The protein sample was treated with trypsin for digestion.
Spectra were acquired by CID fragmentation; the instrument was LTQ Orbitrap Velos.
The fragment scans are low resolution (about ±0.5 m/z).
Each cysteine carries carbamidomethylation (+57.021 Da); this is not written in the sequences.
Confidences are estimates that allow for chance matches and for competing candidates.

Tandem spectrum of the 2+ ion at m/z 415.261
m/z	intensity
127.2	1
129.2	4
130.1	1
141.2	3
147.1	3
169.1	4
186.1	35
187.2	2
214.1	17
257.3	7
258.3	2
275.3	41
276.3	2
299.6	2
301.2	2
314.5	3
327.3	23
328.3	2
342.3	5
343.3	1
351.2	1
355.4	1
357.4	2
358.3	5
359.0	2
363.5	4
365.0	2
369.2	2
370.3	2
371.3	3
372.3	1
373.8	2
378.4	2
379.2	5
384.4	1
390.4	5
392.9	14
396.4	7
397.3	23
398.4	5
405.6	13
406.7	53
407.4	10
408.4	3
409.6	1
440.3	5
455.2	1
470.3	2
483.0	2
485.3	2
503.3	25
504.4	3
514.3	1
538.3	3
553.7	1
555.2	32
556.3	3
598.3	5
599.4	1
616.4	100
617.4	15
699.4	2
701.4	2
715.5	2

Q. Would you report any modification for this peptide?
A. No reportable modification.

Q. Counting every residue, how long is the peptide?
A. Length: 7 residues.

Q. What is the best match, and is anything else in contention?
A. NVLIDKK
Estimated probability: 0.99

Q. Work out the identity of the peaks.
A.
* 129.2 = y1-H2O
* 147.1 = y1
* 186.1 = a2
* 214.1 = b2
* 275.3 = y2
* 327.3 = b3
* 358.3 = y6^2
* 390.4 = y3
* 440.3 = b4
* 485.3 = y4-H2O
* 503.3 = y4
* 504.4 = y4 iso1
* 538.3 = b5-NH3
* 555.2 = b5
* 556.3 = b5 iso1
* 598.3 = y5-H2O
* 616.4 = y5
* 617.4 = y5 iso1

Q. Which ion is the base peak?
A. The signal at m/z 616.4 corresponds to y5, namely the last 5 residues (LIDKK), charge 1+.

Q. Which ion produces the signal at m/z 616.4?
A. m/z 616.4 is y5: the last 5 residues (LIDKK), charge 1+.

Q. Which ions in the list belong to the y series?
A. y1, y2, y3, y4, y5 and y6.